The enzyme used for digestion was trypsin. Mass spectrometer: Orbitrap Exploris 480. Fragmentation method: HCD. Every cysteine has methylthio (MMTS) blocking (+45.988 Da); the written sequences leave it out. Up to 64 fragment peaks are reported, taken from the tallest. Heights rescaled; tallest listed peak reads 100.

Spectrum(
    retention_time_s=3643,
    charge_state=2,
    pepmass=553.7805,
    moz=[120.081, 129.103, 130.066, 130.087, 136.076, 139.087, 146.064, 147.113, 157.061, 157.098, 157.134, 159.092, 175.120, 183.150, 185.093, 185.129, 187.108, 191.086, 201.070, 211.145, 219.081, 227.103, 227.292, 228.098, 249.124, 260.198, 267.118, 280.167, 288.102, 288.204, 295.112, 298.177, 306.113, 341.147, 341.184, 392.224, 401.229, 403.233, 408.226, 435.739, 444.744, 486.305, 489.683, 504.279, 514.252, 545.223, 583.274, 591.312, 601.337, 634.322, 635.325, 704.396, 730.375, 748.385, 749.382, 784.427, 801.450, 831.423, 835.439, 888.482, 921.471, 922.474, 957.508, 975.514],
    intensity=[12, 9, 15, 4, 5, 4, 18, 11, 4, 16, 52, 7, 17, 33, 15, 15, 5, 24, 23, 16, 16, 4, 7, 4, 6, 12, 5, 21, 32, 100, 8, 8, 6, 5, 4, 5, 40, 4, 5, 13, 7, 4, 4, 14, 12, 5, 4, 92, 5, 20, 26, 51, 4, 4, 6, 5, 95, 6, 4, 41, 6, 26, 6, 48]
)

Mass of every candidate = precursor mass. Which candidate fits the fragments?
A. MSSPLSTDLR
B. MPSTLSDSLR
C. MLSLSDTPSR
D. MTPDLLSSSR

A - MSSPLSTDLR. The b and y ions that match come to 13 for A, 3 for B, 2 for C and 2 for D.

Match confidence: 99%
Fragment assignments:
internal SP-28	157.098
y1	175.120
internal PL-28	183.150
internal SP	185.093
a2	191.086
b2-18	201.070
internal PL	211.145
b2	219.081
internal SPL-18	280.167
b3-18	288.102
y2	288.204
internal SPL	298.177
b3	306.113
y7-18^2	392.224
y7^2	401.229
y3	403.233
y8-18^2	435.739
y8^2	444.744
y4	504.279
internal PLSTD	514.252
y5	591.312
y6	704.396
y7-17	784.427
y7	801.450
y8	888.482
y9-18	957.508
y9	975.514